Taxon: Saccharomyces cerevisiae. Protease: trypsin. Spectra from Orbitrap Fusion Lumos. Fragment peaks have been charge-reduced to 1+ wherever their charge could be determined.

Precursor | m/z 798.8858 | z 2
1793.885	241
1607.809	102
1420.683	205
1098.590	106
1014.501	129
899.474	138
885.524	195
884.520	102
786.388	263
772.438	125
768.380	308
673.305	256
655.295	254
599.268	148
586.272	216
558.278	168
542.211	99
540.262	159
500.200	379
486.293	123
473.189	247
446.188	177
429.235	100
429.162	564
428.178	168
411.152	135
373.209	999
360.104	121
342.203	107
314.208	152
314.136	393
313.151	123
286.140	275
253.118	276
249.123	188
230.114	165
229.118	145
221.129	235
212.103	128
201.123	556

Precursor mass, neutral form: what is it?
It is 1595.757 Da, since (m/z − 1.00728) × 2 gives that value.

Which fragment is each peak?
253.118 [y2] | 201.123 [b2] | 314.208 [b3] | 429.235 [b4] | 558.278 [b5] | 673.305 [b6] | 786.388 [b7] | 899.474 [b8] | 1014.501 [b9] | 540.262 [b5-18] | 655.295 [b6-18] | 768.380 [b7-18] | 342.203 [internal LID] | 360.104 [internal DED] | 446.188 [internal DTQT] | 473.189 [internal IDED]

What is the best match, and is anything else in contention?
SLIDEDLLDTQTFS
Est. probability: 0.99

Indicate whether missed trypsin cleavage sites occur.
Zero.